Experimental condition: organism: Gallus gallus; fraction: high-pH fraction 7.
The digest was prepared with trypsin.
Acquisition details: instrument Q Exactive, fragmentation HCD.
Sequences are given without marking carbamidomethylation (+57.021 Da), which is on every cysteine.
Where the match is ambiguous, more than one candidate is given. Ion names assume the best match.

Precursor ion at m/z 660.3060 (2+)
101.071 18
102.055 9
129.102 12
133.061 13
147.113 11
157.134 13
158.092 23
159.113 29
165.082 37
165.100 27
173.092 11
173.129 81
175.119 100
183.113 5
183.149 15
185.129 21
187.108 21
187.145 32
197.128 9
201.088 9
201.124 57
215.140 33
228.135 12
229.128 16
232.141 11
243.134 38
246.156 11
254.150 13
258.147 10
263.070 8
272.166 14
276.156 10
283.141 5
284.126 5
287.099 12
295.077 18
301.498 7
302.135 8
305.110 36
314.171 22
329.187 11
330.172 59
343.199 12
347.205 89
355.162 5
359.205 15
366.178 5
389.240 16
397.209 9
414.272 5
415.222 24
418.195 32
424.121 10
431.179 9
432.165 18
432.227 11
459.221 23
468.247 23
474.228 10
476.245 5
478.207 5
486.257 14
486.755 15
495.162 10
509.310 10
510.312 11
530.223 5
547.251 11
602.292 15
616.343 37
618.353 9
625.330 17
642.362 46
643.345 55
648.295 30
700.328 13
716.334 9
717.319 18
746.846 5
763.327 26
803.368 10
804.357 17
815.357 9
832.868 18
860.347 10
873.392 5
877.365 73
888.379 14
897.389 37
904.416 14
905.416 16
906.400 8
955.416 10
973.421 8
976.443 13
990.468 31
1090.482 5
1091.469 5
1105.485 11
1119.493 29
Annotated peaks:
y1: 175.119
y2: 232.141
y4: 432.227
y5: 547.251
y6: 648.295
y8: 877.365
y9: 976.443
y10: 1105.485
b2: 215.140
b8: 888.379
y1-17: 158.092
y5-17: 530.223
y8-17: 860.347
b2-18: 197.128
a2: 187.145
E immonium: 102.055
ID: TIEVDNTDAEGR
Assignment confidence: near certain, 98%
Other candidates: none
Mods: none | Chemical formula: C52H86N16O24 | Precursor mass error: -2.0 ppm | Precursor neutral mass: 1318.597 Da | Order not fixed by the main ion series: T1-I2, D5-N6, A9-E10